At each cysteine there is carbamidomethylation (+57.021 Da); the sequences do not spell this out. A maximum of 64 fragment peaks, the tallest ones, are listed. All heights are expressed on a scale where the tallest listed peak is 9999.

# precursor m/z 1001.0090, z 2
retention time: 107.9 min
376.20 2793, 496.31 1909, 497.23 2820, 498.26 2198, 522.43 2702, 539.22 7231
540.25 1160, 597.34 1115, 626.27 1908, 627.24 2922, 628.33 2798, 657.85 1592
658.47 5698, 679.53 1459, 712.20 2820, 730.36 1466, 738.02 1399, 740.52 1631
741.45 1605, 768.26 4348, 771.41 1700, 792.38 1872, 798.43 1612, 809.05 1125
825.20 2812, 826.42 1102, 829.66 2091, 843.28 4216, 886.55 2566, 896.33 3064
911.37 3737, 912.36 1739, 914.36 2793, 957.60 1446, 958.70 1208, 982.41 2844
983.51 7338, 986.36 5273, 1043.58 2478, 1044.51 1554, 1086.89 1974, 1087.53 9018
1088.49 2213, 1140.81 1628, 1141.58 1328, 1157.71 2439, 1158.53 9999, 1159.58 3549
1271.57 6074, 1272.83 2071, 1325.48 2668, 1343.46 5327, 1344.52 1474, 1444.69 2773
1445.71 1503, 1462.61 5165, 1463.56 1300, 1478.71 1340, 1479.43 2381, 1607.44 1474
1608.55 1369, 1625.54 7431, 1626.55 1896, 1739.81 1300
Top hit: SSVIDDIIASNDILYNDK(+6)
Conf.: 0.90
Modifications: a heavy SILAC label on K18
Elemental formula: C80[13C]6H139N21O33
Calculated mass: 2000.0045 Da
Precursor mass error: -0.5 ppm
Share of listed intensity explained: 43%
Organism: Saccharomyces cerevisiae
Order taken from the database: S2-I7, S10-N11, L14-K18
Peaks accounted for: y5 = 658.47 | b7-H2O = 712.20 | b7 = 730.36 | y6 = 771.41 | b8-H2O = 825.20 | b8 = 843.28 | y7 = 886.55 | b9-H2O = 896.33 | b9 = 914.36 | y17(2+) = 957.60 | y8-H2O = 982.41 | b10-H2O or y8-NH3 = 983.51 | y9 = 1087.53 | y9 iso1 = 1088.49 | y10 = 1158.53 | y10 iso1 = 1159.58 | y11 = 1271.57 | b13-H2O = 1325.48 | b13 = 1343.46 | b13 iso1 = 1344.52

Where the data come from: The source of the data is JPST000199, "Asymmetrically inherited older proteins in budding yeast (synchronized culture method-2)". Sample organism: Saccharomyces cerevisiae. Experimental condition: run type: fraction series; material: daughter cells; time: one synchronized cell cycle from virgin G1 cells; fraction: 1. Enzymatic digestion was performed using trypsin. Spectrometer: LTQ Orbitrap. Low-resolution MS/MS; allow 0.5 m/z on fragment masses.